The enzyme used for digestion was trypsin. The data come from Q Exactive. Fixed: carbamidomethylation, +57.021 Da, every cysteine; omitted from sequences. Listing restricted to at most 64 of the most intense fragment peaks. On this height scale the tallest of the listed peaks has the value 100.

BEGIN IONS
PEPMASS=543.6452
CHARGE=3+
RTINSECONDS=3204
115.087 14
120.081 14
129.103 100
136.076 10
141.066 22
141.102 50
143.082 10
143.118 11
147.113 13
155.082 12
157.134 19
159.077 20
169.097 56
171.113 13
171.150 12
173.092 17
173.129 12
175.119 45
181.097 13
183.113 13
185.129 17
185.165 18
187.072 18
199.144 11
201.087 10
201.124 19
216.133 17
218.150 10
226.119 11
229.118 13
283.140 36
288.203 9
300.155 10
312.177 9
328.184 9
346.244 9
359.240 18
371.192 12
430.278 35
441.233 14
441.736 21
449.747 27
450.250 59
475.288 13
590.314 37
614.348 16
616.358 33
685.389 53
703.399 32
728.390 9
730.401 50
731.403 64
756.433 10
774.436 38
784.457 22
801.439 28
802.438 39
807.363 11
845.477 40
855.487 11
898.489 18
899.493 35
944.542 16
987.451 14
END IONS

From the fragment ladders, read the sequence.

In neutral form, the 3+ precursor at m/z 543.6452 has a mass of 1627.914 Da.

y ions: C-terminus first, starting mass water plus a proton (19.018):
y1 147.113: +128.095 = K
y2 218.150: +71.037 = A
y3 346.244: +128.094 = K
y4 475.288: +129.044 = E
y5 590.314: +115.026 = D
y6 703.399: +113.085 = L/I
y7 774.436: +71.037 = A
y8 845.477: +71.041 = A
y9 944.542: +99.065 = V
End of the y ladder to MH+: 684.38 = a gap that this step does not resolve

b series, read from the N-terminus, starting from a proton (1.007):
b2 216.133: +215.126 = possibly K + S
b ion 614.348: +398.215 = a gap that this step does not resolve
b ion 685.389: +71.041 = A
b ion 784.457: +99.068 = V
b ion 855.487: +71.030 = A

These steps get as far as {215.126}{398.215}AVAALDEKAK, leaving the gaps open. I and L are not distinguished.

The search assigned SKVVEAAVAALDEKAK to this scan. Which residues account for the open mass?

The gap of 215.126 is SK, calculated 215.127.
The gap of 398.215 is VVEA, calculated 398.217.
Calculated mass 1627.914 Da; observed 1627.914 Da.

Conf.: 99%
Peak annotations:
- 129.10: y1-H2O
- 147.11: y1
- 201.12: y2-NH3
- 216.13: b2
- 218.15: y2
- 300.16: int VEA
- 346.24: y3
- 371.19: int VEAA
- 475.29: y4
- 590.31: y5
- 614.35: b6
- 685.39: b7
- 703.40: y6
- 774.44: y7
- 784.46: b8
- 845.48: y8
- 855.49: b9
- 944.54: y9
Probable co-eluting peptide: ADPANWAALR (2+), giving y1 175.12, b2 187.07, y2 288.20, y3 359.24, y4 430.28, y5 616.36, y6 730.40, y7 801.44, y8 898.49